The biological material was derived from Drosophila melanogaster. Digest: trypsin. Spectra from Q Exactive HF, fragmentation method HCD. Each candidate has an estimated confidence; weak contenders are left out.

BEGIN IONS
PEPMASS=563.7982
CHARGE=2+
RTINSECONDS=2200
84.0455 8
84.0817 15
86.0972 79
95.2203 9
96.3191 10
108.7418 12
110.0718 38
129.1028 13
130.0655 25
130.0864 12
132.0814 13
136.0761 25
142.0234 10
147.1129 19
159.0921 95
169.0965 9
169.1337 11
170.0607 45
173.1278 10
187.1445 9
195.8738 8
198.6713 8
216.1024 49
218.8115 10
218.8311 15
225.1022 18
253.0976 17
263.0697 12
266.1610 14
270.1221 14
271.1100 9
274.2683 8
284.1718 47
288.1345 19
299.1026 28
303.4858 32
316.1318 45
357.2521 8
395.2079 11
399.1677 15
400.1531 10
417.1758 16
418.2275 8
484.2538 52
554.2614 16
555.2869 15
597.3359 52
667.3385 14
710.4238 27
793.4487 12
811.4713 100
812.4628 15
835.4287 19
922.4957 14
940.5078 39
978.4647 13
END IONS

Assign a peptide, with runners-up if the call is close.
WETLIAEHK
ID confidence: 99%

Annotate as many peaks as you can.
84.0455 immonium E-H2O
84.0817 immonium K-NH3
86.0972 immonium L/I
110.0718 immonium H
129.1028 y1-H2O
130.0864 y1-NH3
147.1129 y1
159.0921 immonium W
266.1610 y2-H2O
284.1718 y2
288.1345 a2
316.1318 b2
395.2079 y3-H2O
399.1677 b3-H2O
417.1758 b3
484.2538 y4
555.2869 precursor-NH3 2+
597.3359 y5
710.4238 y6
793.4487 y7-H2O
811.4713 y7
922.4957 y8-H2O
940.5078 y8

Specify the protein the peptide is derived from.
Prolyl endopeptidase (Dmel\CG5355, Q9VKW5), residues 370 to 378; number of other genes with the same peptide: 1.

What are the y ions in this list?
y1, y2, y4, y5, y6, y7 and y8.

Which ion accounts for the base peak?
For m/z 811.4713, the assignment is y7: the last 7 residues (TLIAEHK), charge 1+.